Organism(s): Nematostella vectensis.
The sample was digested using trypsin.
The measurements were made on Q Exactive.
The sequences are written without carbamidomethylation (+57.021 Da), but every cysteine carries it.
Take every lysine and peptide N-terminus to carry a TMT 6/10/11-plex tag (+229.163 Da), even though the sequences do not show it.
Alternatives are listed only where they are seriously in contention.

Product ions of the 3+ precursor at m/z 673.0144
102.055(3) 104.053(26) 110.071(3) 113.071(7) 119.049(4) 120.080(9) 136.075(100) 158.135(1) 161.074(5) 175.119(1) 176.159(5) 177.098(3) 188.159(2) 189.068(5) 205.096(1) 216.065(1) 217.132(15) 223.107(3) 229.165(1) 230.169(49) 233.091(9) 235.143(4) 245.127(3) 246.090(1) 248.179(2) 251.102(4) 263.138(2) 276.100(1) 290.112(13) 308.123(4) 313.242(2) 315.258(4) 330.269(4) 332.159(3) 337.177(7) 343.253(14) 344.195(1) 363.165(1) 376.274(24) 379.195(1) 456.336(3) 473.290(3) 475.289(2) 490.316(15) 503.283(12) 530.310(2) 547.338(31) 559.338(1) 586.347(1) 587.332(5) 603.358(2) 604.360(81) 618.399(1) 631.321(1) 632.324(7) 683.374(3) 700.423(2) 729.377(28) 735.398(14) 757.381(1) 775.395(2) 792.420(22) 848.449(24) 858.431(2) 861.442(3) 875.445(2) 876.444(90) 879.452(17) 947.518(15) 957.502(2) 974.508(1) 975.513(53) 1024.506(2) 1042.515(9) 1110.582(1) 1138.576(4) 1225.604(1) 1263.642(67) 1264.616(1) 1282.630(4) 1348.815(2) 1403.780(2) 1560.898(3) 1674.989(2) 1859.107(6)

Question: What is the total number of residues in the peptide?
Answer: Peptide length = 14 residues.

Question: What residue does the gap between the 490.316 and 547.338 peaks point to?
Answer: Measured gap 57.022 versus residue mass 57.021: a match to glycine (G).

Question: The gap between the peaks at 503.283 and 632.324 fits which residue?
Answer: Peak-to-peak difference 129.041; matches glutamate (E), residue mass 129.043.

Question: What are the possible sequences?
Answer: LCEPFVYSGMGGNK 0.99

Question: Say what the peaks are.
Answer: imm E (102.055) | imm M (104.053) | imm F (120.080) | imm Y (136.075) | internal GM-CO (161.074) | internal GM (189.068) | internal PF-CO (217.132) | internal YS-CO (223.107) | cleaved tag (230.169) | internal YS-H2O (233.091) | internal VY-CO (235.143) | internal PF (245.127) | internal GMG (246.090) | internal YS (251.102) | internal VY (263.138) | internal SGM (276.100) | internal YSG-H2O (290.112) | internal YSG (308.123) | a1 (315.258) | b1 (343.253) | internal PFV (344.195) | y1 (376.274) | y2-NH3 (473.290) | a2 (475.289) | y2 (490.316) | b2 (503.283) | y3-NH3 (530.310) | y3 (547.338) | y4-H2O (586.347) | y4-NH3 (587.332) | y4 (604.360) | b3 (632.324) | b4 (729.377) | y5 (735.398) | y6-NH3 (775.395) | y6 (792.420) | a5 (848.449) | b5-H2O (858.431) | y7-H2O (861.442) | b5 (876.444) | y7 (879.452) | a6 (947.518) | b6-H2O (957.502) | b6 (975.513) | y8-H2O (1024.506) | y8 (1042.515) | a7 (1110.582) | b7 (1138.576) | b8 (1225.604) | b9-H2O (1264.616) | b9 (1282.630)

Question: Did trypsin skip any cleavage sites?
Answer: No.

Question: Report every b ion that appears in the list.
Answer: b1, b2, b3, b4, b5, b6, b7, b8 and b9.

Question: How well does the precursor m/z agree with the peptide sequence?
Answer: Theory gives m/z 673.0144; the error is then 0.0 ppm.

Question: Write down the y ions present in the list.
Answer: y1, y2, y3, y4, y5, y6, y7 and y8.